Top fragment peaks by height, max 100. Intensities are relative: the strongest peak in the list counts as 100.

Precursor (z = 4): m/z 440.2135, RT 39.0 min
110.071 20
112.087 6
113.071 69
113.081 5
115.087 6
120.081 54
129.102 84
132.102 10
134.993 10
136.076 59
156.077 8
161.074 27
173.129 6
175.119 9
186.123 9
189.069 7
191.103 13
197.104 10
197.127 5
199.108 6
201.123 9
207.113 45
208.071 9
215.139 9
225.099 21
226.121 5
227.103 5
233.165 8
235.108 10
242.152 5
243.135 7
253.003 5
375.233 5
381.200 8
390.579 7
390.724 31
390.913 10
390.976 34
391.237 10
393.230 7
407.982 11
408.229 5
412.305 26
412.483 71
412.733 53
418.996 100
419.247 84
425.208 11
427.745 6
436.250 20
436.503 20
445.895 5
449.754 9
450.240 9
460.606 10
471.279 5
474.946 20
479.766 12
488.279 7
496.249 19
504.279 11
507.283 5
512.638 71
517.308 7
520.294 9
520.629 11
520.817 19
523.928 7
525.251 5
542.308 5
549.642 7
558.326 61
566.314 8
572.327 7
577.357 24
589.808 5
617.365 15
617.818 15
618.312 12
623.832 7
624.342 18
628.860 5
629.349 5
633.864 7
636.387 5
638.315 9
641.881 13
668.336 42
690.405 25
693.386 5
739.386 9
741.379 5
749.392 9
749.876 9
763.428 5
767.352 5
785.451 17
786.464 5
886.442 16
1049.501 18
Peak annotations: 136.076 = imm(Y), 120.081 = imm(F), 668.336 = y11^2+, 161.074 = a2, 496.249 = y4, 1049.501 = y8, 624.342 = y5, 886.442 = y7, 617.818 = y10^2+, 425.208 = y3, 175.119 = y1, 739.386 = y6, 749.876 = y12^2+, 523.928 = y13^3+, 189.069 = b2, 112.087 = imm(R-17), 525.251 = y8^2+, 445.895 = y11^3+
Ranking:
#1 GMAYTGKYFDKASYR (0.99)
Modified residues: none; Theoretical neutral mass: 1756.8243 Da; Precursor error: +0.3 ppm; Cleavages seen: 11 of 14; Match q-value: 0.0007; Organism: Homo sapiens; Neutral mass: 1756.825 Da; Residues whose order the peaks leave open: G1-M2, G6-K7, S13-Y14
Likely also present: SHRPELVRPALERSL, 4+, precursor 440.75. Ions: 132.102 = y1, 225.099 = b2, 375.233 = y3, 381.200 = b3, 504.279 = y4, 617.365 = y5, 785.451 = y7

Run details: The study covers Escherichia coli and Homo sapiens. Sample conditions: strain: A549; material: cells. Digestion protocol: none (no protease). Data were collected with HCD fragmentation on Orbitrap Exploris 480.